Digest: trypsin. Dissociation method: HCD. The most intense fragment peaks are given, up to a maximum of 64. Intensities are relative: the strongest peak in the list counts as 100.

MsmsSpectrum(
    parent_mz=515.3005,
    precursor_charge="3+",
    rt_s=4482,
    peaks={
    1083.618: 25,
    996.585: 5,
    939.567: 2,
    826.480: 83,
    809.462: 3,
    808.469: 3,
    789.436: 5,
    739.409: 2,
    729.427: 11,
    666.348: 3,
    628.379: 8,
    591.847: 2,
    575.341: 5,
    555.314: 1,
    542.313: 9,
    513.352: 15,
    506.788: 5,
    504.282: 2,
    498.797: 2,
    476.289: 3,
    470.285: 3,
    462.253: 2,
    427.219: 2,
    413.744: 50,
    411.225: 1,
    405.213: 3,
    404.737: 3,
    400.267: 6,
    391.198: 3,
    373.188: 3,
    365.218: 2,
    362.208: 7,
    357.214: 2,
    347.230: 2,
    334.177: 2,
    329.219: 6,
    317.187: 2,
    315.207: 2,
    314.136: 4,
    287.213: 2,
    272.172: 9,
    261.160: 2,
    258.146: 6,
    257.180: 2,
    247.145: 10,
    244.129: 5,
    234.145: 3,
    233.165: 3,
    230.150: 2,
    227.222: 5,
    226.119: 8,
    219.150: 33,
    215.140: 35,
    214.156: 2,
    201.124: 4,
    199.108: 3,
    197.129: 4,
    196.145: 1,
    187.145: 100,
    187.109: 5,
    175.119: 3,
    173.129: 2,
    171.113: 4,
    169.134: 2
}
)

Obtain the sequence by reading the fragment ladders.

With m/z 515.3005 and charge 3+, the precursor has a neutral mass of 1542.880 Da.

The y-ion series, read from the C-terminus, with a start of 19.018 (water plus a proton):
y1 175.119: +156.101 = R
y2 272.172: +97.053 = P
y3 400.267: +128.095 = K
y4 513.352: +113.085 = L/I
y5 628.379: +115.027 = D
y6 729.427: +101.048 = T
y7 826.480: +97.053 = P
y8 939.567: +113.087 = L/I
y9 996.585: +57.018 = G
y10 1083.618: +87.033 = S
Last y ion to whole peptide (MH+): 460.27 = an open gap

The b ladder begins at 1.007 (a proton) and is read from the N-terminus:
b2 215.140: +214.133 = a gap consistent with L/I + T
b3 362.208: +147.068 = F

Between the cleavages of b 362.208 and y 1083.618, by the precursor mass: 99.07 = V

From these steps alone: (214.133 Da)FVSGLPTDLKPR. I and L are not distinguished.

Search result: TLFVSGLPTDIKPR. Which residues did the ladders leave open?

Gap 214.133 -> TL (214.132)
The whole peptide comes to 1542.877 Da, against 1542.880 measured.

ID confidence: 0.99
Peak assignments:
| m/z | ion |
|---|---|
| 175.12 | y1 |
| 272.17 | y2 |
| 400.27 | y3 |
| 513.35 | y4 |
| 257.18 | y4++ |
| 628.38 | y5 |
| 729.43 | y6 |
| 365.22 | y6++ |
| 826.48 | y7 |
| 413.74 | y7++ |
| 939.57 | y8 |
| 470.29 | y8++ |
| 996.59 | y9 |
| 498.80 | y9++ |
| 1083.62 | y10 |
| 542.31 | y10++ |
| 591.85 | y11++ |
| 215.14 | b2 |
| 362.21 | b3 |
| 808.47 | y7-H2O |
| 404.74 | y7-H2O++ |
| 197.13 | b2-H2O |
| 187.15 | a2 |
| 171.11 | int(GL) |
| 187.11 | int(VS) |
| 199.11 | int(PT) |
| 219.15 | int(FV-CO) |
| 226.12 | int(VSG-H2O) |
| 233.17 | int(LF-CO) |
| 244.13 | int(VSG) |
| 247.15 | int(FV) |
| 258.15 | int(SGL) |
| 261.16 | int(LF) |
| 314.14 | int(PTD) |
| 334.18 | int(FVS) |
| 357.21 | int(DIK) |
| 391.20 | int(FVSG) |
| 427.22 | int(LPTD) |
| 555.31 | int(PTDIK) |